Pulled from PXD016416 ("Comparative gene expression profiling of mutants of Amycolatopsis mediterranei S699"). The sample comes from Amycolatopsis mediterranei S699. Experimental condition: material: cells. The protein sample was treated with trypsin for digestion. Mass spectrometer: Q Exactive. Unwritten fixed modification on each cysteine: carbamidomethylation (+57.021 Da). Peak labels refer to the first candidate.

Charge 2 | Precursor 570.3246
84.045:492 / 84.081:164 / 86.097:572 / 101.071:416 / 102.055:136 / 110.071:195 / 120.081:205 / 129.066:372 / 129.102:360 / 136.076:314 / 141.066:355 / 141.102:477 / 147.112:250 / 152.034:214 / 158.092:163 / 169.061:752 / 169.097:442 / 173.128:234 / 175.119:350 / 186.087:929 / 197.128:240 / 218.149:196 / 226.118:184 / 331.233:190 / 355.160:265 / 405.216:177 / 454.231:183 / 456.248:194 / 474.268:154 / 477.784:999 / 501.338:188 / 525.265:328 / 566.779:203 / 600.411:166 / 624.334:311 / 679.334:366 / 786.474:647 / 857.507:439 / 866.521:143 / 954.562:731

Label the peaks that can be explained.
84.045  Imm-E-H2O
84.081  Imm-K-NH3
86.097  Imm-L/I
101.071  Imm-Q
102.055  Imm-E
129.066  AG internal
129.102  y1-H2O
141.102  PA-CO internal
147.112  y1
158.092  a2
169.061  b2-NH3
169.097  PA internal
186.087  b2
218.149  y2
226.118  QP internal
331.233  y3
355.160  PAGE internal
454.231  PAGEV internal
477.784  y10²⁺
501.338  y5
525.265  PAGEVA internal
600.411  y6
786.474  y8
857.507  y9
954.562  y10

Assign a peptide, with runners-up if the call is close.
GQPAGEVAVLAK
Certainty: high

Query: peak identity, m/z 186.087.
m/z 186.087 is labelled b2, which refers to the first 2 residues (GQ), charge 1+.